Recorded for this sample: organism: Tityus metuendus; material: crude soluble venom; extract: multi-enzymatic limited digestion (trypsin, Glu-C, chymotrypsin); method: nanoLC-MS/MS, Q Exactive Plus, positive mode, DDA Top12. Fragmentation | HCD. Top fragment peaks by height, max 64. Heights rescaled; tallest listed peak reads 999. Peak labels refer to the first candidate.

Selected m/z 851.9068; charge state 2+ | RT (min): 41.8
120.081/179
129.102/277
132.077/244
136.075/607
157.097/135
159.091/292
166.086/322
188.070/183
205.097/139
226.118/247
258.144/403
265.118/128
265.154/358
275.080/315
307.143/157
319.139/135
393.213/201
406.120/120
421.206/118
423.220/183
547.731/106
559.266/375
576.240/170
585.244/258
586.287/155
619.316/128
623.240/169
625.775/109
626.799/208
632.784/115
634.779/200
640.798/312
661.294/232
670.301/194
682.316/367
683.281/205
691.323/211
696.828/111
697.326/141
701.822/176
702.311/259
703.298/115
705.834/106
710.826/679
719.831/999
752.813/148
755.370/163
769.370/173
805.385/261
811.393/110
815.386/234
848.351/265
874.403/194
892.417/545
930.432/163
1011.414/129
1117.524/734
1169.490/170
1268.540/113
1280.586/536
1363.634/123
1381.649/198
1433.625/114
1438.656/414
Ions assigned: [(120.081, "immonium F"), (129.102, "internal GV-CO"), (136.075, "immonium Y"), (157.097, "internal GV"), (166.086, "y1"), (226.118, "internal PQ"), (258.144, "internal TGV"), (265.118, "internal YT"), (265.154, "y2"), (421.206, "internal YTGV"), (423.220, "y4"), (559.266, "b11++"), (586.287, "y5"), (619.316, "b6"), (623.240, "internal PHDGES"), (640.798, "b12++"), (682.316, "b13-H2O++"), (691.323, "b13++"), (697.326, "y6-NH3"), (710.826, "b14-H2O++"), (719.831, "b14++"), (769.370, "b15++"), (805.385, "b8"), (811.393, "y7"), (874.403, "b9-H2O"), (892.417, "b9"), (1117.524, "b11"), (1280.586, "b12"), (1363.634, "b13-H2O"), (1381.649, "b13"), (1433.625, "y13"), (1438.656, "b14")]
Best candidate: LGVPHDGESPQYTGVF
Assignment confidence: 99%
Chemical formula: C77H111N19O25
Mass error: -0.5 ppm
Explained intensity: 63%
Precursor neutral mass: 1701.799 Da
Stretches of unproven order: L1-V3, P4-D6, G7-E8, P10-Q11